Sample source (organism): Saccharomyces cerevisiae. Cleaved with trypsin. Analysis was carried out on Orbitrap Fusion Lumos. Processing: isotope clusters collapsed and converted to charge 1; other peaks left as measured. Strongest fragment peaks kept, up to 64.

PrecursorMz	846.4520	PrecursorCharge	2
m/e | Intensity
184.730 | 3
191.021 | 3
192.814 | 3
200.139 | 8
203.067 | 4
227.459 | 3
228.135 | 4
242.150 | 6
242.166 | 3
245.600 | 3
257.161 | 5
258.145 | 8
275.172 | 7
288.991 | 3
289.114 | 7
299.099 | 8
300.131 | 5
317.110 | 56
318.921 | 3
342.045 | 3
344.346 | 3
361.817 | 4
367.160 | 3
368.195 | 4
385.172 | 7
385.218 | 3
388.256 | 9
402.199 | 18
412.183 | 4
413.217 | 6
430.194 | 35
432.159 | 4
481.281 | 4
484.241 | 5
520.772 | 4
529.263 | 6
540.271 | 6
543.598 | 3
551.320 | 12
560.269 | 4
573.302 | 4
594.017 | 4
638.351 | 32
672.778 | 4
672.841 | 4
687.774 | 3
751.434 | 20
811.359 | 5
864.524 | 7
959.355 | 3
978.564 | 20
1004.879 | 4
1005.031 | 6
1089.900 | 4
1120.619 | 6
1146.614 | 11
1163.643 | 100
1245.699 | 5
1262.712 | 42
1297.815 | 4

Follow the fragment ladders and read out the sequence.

The precursor ion (m/z 846.4520, charge 2+) has a neutral mass of 1690.889 Da.

y series from the C-terminal end, starting value H2O + H+ (19.018):
y2 275.172: +256.154 = possibly K + Q (order not shown)
y3 388.256: +113.084 = L/I
y4 551.320: +163.064 = Y
y5 638.351: +87.031 = S
y6 751.434: +113.083 = L/I
y7 864.524: +113.090 = L/I
y8 978.564: +114.040 = N
y10 1163.643: +185.079 = possibly A + N, or G + Q (order not shown)
y11 1262.712: +99.069 = V
Last y -> MH+ (whole peptide): 429.18 = a gap that this step does not resolve

The b ladder begins at 1.007 (a proton) and is read from the N-terminus:
b2 203.067: +202.060 = possibly A + M, or C + V, or D + S (order not shown)
b3 317.110: +114.043 = N
b4 430.194: +113.084 = L/I
b5 529.263: +99.069 = V

Partial sequence: [gap 202.060]NLV[gap 185.079]NLLSYL[gap 256.154]. Any L could be I.

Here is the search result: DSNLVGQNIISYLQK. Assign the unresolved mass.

- DS: calculated 202.059, observed 202.060
- GQ: calculated 185.080, observed 185.079
- QK: calculated 256.154, observed 256.154
Whole peptide: calculated 1690.889 Da, measured 1690.889.

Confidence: almost certain
Fragment assignments:
| m/z | ion |
|---|---|
| 1163.643 | y_10 |
| 317.110 | b_3 |
| 1262.712 | y_11 |
| 430.194 | b_4 |
| 638.351 | y_5 |
| 751.434 | y_6 |
| 978.564 | y_8 |
| 402.199 | a_4 |
| 551.320 | y_4 |
| 1146.614 | y_10-NH3 |
| 388.256 | y_3 |
| 258.145 | y_2-NH3 |
| 299.099 | b_3-H2O |
| 200.139 | int(NL-CO) |
| 864.524 | y_7 |
| 275.172 | y_2 |
| 289.114 | a_3 |
| 413.217 | int(GQNI) |
| 242.150 | int(LQ) |
| 529.263 | b_5 |
| 300.131 | int(GQN) |
| 811.359 | b_8-NH3 |
| 257.161 | y_2-H2O |
| 203.067 | b_2 |
| 228.135 | int(NL) |
| 412.183 | b_4-H2O |